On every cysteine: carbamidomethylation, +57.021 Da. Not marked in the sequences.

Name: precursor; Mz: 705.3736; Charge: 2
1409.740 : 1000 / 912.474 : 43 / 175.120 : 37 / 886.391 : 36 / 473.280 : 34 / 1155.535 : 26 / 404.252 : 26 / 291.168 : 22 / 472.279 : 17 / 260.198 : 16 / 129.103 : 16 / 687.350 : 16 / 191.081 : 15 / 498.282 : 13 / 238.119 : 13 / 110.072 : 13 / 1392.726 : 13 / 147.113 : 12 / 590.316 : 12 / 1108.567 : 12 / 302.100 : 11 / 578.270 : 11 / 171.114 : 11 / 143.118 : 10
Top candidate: GNIGRPGAGVCPVR
How sure: about even, 60%
Competing matches: anything else (about even, 40%)
Observed mass: 1408.733 Da
Ions assigned:
y1	175.120
b5	498.282
y6	687.350
y9	912.474
y11-NH3	1108.567
precursor	1409.740

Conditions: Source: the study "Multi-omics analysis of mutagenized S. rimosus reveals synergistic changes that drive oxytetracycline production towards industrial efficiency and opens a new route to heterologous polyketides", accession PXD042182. Source species: Streptomyces rimosus subsp. rimosus. Conditions of this sample: material: cells. Cleaved with trypsin. Instrument: Q Exactive HF. Multiply charged fragments may be listed at their singly charged m/z, since the data were charge-deconvoluted.